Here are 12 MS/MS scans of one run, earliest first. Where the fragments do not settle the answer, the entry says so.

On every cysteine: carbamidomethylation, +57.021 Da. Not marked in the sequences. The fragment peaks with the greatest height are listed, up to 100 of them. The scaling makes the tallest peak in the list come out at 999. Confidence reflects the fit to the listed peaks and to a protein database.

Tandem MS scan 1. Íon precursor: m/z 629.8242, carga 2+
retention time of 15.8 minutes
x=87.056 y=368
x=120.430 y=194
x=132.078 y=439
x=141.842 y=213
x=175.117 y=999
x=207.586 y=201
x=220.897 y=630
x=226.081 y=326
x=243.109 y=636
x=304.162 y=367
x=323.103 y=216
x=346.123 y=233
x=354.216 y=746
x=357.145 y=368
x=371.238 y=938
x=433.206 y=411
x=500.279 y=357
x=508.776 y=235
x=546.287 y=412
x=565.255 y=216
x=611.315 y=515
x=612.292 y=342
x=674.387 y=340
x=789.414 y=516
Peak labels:
175.117	y1+ +R
304.162	y2+ +E
433.206	y3+ +E
546.287	y4+ +I
674.387	y5+ +K
789.414	y6+ +D
508.776	y8++ +NI
243.109	b2+ +NQ
357.145	b3+ +N
226.081	b2-NH3+
87.056	a1+
Candidate: NQNIDKIEER (confident)
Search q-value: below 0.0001

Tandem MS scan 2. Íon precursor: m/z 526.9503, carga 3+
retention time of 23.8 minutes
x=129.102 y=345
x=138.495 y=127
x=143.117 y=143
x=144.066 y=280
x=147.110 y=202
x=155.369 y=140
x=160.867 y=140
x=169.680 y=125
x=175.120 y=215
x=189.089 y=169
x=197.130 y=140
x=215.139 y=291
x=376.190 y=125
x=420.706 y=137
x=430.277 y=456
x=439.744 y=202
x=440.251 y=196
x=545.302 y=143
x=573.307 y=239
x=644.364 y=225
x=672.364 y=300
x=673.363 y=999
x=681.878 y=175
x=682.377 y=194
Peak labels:
175.120	y1+ +R
430.277	y4+ +GVV
545.302	y5+ +D
673.363	y7+ +GA
681.878	y13++
573.307	b5+
672.364	b6+ +V
189.089	a2+
197.130	int(VP)
682.377	y13++ 13C
Candidate: DTSLRVPHGADGVVR (confident)
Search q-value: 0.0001

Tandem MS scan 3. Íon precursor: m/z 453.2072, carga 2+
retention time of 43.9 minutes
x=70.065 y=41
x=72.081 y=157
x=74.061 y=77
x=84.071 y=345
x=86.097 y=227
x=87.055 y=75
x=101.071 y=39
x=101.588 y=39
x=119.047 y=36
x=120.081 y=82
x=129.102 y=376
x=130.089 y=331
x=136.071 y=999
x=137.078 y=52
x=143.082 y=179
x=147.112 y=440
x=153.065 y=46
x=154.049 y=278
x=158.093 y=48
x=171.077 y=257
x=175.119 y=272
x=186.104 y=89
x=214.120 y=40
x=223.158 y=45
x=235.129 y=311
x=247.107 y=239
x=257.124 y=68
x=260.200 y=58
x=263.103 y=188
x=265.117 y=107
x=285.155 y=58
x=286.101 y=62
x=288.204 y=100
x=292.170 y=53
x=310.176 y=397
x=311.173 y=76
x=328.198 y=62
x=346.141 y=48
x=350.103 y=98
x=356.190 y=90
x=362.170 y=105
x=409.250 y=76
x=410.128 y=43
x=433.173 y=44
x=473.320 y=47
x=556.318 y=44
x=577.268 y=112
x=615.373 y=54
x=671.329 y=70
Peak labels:
147.112	y1+ +K
310.176	y2+ +Y
409.250	y3+ +V
556.318	y4+ +F
671.329	y5+ +D
350.103	b3+ +SM(ox)D
129.102	y1-H2O+
130.089	y1-NH3+
171.077	b2-CH4SO+
433.173	b4-CH4SO+
362.170	int(DFV)
72.081	immonium V
120.081	immonium F
Candidate: SM(ox)DFVYK (confident)
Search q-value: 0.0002

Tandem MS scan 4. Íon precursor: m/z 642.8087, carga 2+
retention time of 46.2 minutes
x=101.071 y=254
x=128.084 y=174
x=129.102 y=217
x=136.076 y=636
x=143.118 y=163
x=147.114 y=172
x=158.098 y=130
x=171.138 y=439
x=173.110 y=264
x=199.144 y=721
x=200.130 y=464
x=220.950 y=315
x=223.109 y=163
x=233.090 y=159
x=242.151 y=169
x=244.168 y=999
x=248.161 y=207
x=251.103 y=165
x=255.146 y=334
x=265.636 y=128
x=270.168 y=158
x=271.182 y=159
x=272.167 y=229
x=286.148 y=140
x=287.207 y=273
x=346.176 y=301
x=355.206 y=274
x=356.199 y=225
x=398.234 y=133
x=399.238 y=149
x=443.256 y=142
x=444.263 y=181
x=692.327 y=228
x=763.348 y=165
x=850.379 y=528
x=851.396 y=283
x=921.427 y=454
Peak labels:
692.327	y6+
763.348	y7+ +A
850.379	y8+ +S
921.427	y9+ +A
251.103	b2+ +YS
233.090	b2-H2O+
346.176	b3-H2O+
223.109	a2+
136.076	immonium Y
Candidate: YSLASATEESAR (probable)
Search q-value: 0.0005

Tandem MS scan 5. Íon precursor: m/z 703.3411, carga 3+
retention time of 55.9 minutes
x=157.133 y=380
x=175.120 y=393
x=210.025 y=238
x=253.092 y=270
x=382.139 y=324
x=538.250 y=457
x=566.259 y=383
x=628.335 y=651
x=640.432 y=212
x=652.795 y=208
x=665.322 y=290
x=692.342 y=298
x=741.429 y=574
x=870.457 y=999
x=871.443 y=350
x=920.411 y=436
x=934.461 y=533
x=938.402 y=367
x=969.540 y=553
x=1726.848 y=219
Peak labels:
175.120	y1+ +R
692.342	y6+
934.461	y8+ +EI
566.259	b5+
665.322	b6+ +V
538.250	b10++
741.429	y7-CH4SO+
969.540	y9-CH4SO+
920.411	b9-H2O+
157.133	a2+
382.139	int(DHE)
Candidate: AIDHEVEGSHVEIGM(ox)ELAR (probable)
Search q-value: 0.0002

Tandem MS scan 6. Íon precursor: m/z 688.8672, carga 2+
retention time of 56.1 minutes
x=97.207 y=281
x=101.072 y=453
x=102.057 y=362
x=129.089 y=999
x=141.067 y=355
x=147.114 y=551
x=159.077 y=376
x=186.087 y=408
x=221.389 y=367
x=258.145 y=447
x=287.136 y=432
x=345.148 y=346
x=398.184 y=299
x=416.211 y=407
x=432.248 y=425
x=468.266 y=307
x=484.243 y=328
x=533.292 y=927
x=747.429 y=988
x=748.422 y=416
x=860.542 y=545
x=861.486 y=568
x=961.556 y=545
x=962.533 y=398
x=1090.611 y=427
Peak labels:
147.114	y1+ +K
432.248	y4+ +GVE
533.292	y5+ +T
747.429	y7+ +TI
961.556	y9+ +TI
1090.611	y10+ +E
186.087	b3+ +GAG
287.136	b4+ +T
258.145	y2-H2O+
101.072	a2+
141.067	int(GT-H2O)
159.077	int(GT)
102.057	immonium E
Candidate: GAGTETITITGVEK (confident)
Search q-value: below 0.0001

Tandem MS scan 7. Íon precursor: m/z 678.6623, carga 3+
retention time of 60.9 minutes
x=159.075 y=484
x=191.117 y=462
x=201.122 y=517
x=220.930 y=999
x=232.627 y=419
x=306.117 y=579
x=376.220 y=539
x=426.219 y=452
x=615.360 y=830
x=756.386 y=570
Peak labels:
376.220	y4+
159.075	b2+ +GT
306.117	b3+ +M(ox)
201.122	y2-NH3+
Candidate: GTM(ox)LSIAFANAGQHQDTGAK (possible)

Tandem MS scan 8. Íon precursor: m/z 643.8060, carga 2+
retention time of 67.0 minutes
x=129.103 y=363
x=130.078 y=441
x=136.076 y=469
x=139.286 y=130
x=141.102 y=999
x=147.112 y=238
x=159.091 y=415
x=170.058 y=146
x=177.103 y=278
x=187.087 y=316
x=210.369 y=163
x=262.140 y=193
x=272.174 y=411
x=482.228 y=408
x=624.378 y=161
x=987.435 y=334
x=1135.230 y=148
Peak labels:
147.112	y1+ +K
262.140	y2+ +D
482.228	y4+ +GY
987.435	y8+
129.103	y1-H2O+
272.174	a2+
136.076	immonium Y
159.091	immonium W
Candidate: LWDNLYGYDK (probable)
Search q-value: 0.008

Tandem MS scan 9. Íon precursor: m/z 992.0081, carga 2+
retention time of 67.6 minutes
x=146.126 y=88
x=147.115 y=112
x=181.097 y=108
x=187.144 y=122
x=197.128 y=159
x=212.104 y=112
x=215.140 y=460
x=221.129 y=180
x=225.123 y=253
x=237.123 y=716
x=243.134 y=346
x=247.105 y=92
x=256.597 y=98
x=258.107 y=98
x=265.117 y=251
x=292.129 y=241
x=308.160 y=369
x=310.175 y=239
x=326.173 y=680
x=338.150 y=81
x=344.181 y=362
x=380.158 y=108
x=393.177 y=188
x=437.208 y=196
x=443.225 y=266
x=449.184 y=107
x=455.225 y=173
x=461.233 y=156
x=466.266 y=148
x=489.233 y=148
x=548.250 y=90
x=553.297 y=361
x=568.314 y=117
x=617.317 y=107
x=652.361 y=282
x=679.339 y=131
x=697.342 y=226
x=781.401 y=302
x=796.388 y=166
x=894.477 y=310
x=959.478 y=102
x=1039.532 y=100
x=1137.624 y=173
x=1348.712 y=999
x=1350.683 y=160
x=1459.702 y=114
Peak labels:
147.115	y1+ +K
310.175	y2+ +Y
466.266	y4+ +GV
553.297	y5+ +S
652.361	y6+ +V
781.401	y7+ +E
1137.624	y11+
1348.712	y13+ +PN
243.134	b2+ +EL
344.181	b3+ +T
617.317	y12-H2O++
225.123	b2-H2O+
326.173	b3-H2O+
489.233	b4-H2O+
215.140	a2+
212.104	int(PN)
237.123	int(TY-CO)
265.117	int(TY)
292.129	int(YQ)
393.177	int(TYQ)
455.225	int(PNGSV)
Candidate: ELTYQPNGSVIEVSGVYK (confident)
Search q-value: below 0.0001

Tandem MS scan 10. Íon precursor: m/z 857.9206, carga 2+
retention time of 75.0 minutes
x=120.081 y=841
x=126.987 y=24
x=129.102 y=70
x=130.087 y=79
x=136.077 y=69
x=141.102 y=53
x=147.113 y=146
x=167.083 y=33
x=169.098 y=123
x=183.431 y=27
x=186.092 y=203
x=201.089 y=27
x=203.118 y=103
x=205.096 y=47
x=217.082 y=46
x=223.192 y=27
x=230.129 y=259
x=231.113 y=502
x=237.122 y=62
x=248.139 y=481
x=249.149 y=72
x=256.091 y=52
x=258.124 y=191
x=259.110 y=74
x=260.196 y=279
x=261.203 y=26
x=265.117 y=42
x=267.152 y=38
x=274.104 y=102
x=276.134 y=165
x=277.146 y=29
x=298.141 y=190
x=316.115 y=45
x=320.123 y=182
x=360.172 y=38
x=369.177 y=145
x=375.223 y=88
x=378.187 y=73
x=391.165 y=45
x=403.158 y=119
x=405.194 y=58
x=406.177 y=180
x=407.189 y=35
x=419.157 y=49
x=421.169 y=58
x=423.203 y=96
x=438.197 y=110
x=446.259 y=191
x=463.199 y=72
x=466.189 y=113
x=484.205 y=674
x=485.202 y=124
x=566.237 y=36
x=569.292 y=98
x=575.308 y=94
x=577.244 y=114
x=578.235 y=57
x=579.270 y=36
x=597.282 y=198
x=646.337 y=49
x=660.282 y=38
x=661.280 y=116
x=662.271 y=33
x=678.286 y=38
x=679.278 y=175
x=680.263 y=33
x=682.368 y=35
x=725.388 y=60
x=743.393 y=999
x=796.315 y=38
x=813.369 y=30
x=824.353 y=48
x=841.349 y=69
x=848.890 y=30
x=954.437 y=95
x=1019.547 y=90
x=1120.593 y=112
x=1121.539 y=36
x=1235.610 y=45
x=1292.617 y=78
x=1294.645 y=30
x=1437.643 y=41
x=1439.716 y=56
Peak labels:
147.113	y1+ +K
260.196	y2+ +I
375.223	y3+ +D
446.259	y4+ +A
575.308	y5+ +E
646.337	y6+ +A
743.393	y7+ +P
1019.547	y9+ +YL
1120.593	y10+ +T
1235.610	y11+ +D
1292.617	y12+ +G
1439.716	y13+ +F
276.134	b2+ +QF
423.203	b3+ +F
129.102	y1-H2O+
130.087	y1-NH3+
725.388	y7-H2O+
258.124	b2-H2O+
259.110	b2-NH3+
405.194	b3-H2O+
406.177	b3-NH3+
463.199	b4-NH3+
577.244	b5-H2O+
578.235	b5-NH3+
678.286	b6-H2O+
679.278	b6-NH3+
841.349	b7-H2O+
954.437	b8-H2O+
1437.643	b13-H2O+
248.139	a2+
141.102	int(PA-CO)
169.098	int(PA)
201.089	int(AE)
205.096	int(FG)
217.082	int(DT)
237.122	int(TY-CO)
256.091	int(GDT-H2O)
265.117	int(TY)
274.104	int(GDT)
298.141	int(PAE)
316.115	int(EAD)
320.123	int(FGD)
369.177	int(PAEA)
421.169	int(FGDT)
484.205	int(PAEAD)
120.081	immonium F
136.077	immonium Y
Candidate: QFFGDTYLPAEADIK (confident)
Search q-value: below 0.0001

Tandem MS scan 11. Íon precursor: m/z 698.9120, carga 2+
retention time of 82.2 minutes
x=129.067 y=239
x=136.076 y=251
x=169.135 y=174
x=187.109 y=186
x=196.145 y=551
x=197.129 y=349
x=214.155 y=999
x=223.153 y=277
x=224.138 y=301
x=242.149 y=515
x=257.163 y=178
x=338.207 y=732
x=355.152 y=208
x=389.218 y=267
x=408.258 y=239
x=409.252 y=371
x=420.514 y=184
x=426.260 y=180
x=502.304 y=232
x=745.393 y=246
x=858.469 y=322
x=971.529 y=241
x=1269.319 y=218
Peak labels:
389.218	y3+ +NQK
502.304	y4+ +L
745.393	y6+ +QD
858.469	y7+ +L
242.149	b2+ +QI
257.163	y2-H2O+
224.138	b2-H2O+
338.207	b3-NH3+
408.258	b4-H2O+
409.252	b4-NH3+
214.155	a2+
Candidate: QILALLQDLNQK (probable)
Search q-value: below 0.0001

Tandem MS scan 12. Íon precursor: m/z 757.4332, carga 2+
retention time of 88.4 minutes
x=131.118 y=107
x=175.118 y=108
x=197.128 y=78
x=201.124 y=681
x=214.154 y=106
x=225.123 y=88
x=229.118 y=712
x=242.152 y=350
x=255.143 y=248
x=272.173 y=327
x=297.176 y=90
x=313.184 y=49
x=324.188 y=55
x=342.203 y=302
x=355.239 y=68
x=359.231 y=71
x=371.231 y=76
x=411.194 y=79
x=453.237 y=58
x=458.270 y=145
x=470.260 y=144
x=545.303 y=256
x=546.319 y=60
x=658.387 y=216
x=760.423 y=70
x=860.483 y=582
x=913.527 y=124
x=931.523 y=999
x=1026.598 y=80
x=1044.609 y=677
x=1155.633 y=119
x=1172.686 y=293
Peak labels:
175.118	y1+ +R
272.173	y2+ +P
458.270	y4+ +SV
545.303	y5+ +S
658.387	y6+ +L
860.483	y8+ +TT
931.523	y9+ +A
1044.609	y10+ +L
229.118	b2+ +DL
342.203	b3+ +L
470.260	b4+ +Q
255.143	y2-NH3+
1026.598	y10-H2O+
1155.633	y11-NH3+
324.188	b3-H2O+
453.237	b4-NH3+
201.124	a2+
197.128	int(VP)
214.154	int(LQ-CO)
242.152	int(LQ)
Candidate: DLLQLATTLSSVPR (confident)
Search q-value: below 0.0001

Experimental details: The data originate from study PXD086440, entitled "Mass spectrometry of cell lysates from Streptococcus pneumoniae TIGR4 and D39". Species listed for the study: Streptococcus pneumoniae TIGR4 and Streptococcus pneumoniae D39. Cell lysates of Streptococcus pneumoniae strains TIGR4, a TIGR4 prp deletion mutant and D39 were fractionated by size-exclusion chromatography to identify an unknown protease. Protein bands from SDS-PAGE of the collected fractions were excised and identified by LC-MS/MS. Digestion enzyme: trypsin. Recorded on Q Exactive HF.